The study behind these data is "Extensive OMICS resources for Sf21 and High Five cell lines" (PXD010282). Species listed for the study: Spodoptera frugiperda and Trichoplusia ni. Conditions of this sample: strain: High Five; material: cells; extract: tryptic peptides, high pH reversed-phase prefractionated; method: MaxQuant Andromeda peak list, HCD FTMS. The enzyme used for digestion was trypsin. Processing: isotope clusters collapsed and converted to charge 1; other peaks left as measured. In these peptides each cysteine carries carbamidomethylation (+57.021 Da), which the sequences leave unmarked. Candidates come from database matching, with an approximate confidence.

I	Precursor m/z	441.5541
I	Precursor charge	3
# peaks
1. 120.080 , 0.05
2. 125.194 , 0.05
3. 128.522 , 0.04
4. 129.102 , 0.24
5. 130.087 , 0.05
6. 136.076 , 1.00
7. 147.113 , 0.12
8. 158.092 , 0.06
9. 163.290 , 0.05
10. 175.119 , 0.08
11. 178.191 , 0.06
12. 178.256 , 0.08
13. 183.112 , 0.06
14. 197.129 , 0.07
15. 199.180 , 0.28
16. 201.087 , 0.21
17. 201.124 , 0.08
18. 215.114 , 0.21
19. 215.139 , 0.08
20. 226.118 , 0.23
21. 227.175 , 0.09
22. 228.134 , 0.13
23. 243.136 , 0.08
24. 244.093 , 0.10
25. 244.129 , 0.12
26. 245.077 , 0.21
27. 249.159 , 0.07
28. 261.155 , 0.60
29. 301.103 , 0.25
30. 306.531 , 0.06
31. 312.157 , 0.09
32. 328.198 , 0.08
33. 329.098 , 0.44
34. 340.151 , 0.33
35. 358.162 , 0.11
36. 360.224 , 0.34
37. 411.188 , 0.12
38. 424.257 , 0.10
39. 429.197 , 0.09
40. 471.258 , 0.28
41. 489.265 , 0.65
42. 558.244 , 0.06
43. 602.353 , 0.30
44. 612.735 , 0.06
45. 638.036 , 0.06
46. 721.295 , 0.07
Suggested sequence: EDLAEYLEVNK (confident, 99%)
Modifications: none; Formula: C58H91N13O22; Error: +0.2 ppm; Cleavages seen: 9 of 10; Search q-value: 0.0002; Protein: Heat shock protein 83 (LOC113496266, A0A7E5VSK5); Position in protein: 187-197
Explained peaks:
ion	m/z
y(1)	147.113
y(2)	261.155
y(3)	360.224
y(4)	489.265
y(5)	602.353
b(2)	245.077
b(3)	358.162
b(4)	429.197
b(5)	558.244
b(6)	721.295
y(1)-H2O	129.102
y(1)-NH3	130.087
y(2)-NH3	244.129
y(4)-H2O	471.258
b(3)-H2O	340.151
b(4)-H2O	411.188
internal AE	201.087
internal LE-CO	215.139
internal LE	243.136
imm Y	136.076